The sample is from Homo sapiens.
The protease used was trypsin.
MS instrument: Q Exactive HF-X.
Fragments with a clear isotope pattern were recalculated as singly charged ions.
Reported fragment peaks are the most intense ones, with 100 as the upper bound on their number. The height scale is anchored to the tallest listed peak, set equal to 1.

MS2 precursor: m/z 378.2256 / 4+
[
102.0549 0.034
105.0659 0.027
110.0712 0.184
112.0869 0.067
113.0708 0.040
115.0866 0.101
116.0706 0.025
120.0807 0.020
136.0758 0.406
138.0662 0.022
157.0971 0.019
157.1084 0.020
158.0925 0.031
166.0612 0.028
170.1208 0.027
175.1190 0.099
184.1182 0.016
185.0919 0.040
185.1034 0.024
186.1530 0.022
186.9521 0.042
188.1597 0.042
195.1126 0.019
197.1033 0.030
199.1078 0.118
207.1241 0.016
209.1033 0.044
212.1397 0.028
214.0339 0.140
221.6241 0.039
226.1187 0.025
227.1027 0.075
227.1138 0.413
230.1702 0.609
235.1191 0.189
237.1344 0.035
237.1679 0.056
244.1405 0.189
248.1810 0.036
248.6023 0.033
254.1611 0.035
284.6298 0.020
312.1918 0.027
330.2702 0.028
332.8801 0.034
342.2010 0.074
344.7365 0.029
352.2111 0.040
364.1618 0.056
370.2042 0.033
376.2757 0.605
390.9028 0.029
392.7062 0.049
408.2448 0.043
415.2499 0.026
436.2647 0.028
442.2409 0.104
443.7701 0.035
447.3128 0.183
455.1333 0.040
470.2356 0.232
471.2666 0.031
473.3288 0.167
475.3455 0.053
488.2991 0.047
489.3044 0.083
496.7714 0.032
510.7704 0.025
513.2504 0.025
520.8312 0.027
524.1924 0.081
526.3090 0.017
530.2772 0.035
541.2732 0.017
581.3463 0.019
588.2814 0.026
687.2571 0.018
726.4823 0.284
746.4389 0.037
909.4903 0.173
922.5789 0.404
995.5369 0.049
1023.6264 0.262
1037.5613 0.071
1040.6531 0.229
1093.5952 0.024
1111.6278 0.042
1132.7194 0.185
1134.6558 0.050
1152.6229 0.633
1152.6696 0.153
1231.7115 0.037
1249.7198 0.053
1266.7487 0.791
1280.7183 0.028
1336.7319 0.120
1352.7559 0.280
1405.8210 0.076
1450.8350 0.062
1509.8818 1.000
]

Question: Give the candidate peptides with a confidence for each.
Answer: SRPETGRPRPK(+229.16) (confidence 95%)

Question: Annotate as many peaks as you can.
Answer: 102.0549 -> imm(E); 112.0869 -> imm(R-NH3); 227.1138 -> b2-NH3; 230.1702 -> cleaved tag; 237.1679 -> y2++; 244.1405 -> b2; 376.2757 -> y1; 392.7062 -> b7++; 442.2409 -> a4; 470.2356 -> b4; 473.3288 -> y2; 510.7704 -> b9-NH3++; 520.8312 -> y7++; 541.2732 -> internal PETGR; 726.4823 -> y4; 922.5789 -> y6-NH3; 1023.6264 -> y7-NH3; 1037.5613 -> b9; 1040.6531 -> y7; 1152.6696 -> y8-NH3; 1249.7198 -> y9-NH3; 1266.7487 -> y9; 1405.8210 -> y10-NH3; 1509.8818 -> parent

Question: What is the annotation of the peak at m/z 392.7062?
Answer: The identity of the m/z 392.7062 peak is b7++: the first 7 residues (SRPETGR), charge 2+.

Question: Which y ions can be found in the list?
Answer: y1, y2, y4, y7 and y9.

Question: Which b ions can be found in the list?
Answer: b2, b4, b7 and b9.

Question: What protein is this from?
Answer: Putative ribosomal protein eS10-like (RPS10P5, Q9NQ39), residues 108 to 118; number of other genes with the same peptide: 1.